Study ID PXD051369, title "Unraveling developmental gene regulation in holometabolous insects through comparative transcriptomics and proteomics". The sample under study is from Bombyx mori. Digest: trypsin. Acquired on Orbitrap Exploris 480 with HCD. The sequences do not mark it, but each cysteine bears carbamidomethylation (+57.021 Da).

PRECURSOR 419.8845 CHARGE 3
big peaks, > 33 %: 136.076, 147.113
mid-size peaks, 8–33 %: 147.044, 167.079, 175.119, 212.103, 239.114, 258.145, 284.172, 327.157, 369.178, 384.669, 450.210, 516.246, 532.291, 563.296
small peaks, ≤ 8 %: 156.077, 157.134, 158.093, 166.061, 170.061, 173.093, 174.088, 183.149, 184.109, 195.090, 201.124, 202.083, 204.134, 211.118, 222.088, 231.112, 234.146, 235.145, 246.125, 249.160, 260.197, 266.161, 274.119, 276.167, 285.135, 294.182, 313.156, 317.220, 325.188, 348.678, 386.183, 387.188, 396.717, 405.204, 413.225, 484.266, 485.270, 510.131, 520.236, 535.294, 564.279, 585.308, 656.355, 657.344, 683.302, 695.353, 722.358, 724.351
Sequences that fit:
1. THPNLYTFHK | very high
Molecular formula: C59H84N16O15
Mass error: +1.2 ppm
Share of listed intensity explained: 40%
Source protein: RCC1-like domain-containing protein (101745928, A0A8R2C9M4)
Residues: 97-106
Protein's organism: Bombyx mori
Precursor neutral mass: 1256.632 Da
Peak labels: 147.113 -> y1+ +K; 284.172 -> y2+ +H; 532.291 -> y4+ +TF; 695.353 -> y5+ +Y; 239.114 -> b2+ +TH; 450.210 -> b4+ +PN; 563.296 -> b5+ +L; 266.161 -> y2-H2O+; 405.204 -> b7-H2O++; 211.118 -> a2+; 325.188 -> internal PNL; 386.183 -> internal TFH; 136.076 -> Y immonium